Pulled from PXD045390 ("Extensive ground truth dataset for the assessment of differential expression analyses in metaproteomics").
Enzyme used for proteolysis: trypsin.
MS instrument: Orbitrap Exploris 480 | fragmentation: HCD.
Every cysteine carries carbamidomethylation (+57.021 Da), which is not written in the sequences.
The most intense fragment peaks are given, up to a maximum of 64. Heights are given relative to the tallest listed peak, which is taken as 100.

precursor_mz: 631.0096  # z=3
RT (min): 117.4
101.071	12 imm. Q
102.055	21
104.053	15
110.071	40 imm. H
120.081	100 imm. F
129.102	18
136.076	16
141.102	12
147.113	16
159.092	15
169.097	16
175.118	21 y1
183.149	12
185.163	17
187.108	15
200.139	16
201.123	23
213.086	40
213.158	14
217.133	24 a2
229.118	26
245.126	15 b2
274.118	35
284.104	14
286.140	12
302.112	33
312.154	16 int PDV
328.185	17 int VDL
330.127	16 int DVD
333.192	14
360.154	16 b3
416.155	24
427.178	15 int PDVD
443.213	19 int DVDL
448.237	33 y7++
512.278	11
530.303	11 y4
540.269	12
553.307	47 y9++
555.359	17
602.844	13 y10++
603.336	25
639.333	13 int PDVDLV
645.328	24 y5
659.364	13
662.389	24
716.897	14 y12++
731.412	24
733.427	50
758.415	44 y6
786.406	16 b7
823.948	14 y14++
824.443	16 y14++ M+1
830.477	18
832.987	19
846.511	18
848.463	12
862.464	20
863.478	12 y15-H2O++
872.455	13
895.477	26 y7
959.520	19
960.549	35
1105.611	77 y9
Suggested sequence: FPDVDLVPIHLDNLQR [99%]
Modifications: none | Precursor mass error: +3.7 ppm | Matched intensity: 47% | Cleavages seen: 10 of 15 | Neutral mass: 1890.007 Da | Order taken from the database: F1-P2, D5-L6, P8-I9, N13-Q15